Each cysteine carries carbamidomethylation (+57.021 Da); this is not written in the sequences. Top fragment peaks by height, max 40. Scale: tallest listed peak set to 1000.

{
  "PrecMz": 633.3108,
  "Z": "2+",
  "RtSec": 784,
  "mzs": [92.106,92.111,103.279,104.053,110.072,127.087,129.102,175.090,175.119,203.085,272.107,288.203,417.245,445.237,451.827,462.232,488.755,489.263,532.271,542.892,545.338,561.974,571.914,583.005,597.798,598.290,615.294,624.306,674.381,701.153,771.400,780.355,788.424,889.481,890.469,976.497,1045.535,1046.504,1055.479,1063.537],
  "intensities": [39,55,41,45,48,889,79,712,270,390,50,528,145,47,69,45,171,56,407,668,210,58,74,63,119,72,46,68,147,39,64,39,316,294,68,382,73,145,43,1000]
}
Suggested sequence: AM[+15.9949]SATNEKEIR
P(correct): 0.60
Lower-ranked matches: AM[+15.9949]ASTNEKEIR 0.35
Peaks accounted for, assuming the first: 175.119: y1 +R; 288.203: y2 +I; 417.245: y3 +E; 545.338: y4 +K; 674.381: y5 +E; 788.424: y6 +N; 889.481: y7 +T; 445.237: y7++; 597.798: y10++ +M[+15.9949]SA; 771.400: y6-NH3; 624.306: p-H2O++; 104.053: Imm-M

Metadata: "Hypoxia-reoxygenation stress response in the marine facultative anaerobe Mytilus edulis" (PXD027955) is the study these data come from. The sample comes from Mytilus edulis. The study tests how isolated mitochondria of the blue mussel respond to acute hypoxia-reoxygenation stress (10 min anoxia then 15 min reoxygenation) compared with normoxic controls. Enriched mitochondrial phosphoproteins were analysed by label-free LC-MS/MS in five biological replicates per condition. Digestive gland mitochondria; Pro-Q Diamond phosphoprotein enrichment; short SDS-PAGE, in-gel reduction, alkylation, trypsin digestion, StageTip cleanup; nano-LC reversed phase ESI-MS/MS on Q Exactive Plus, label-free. Experimental condition: material: digestive gland mitochondria; extract: phosphoprotein enrichment; treatment: normoxic control. The protease here was trypsin.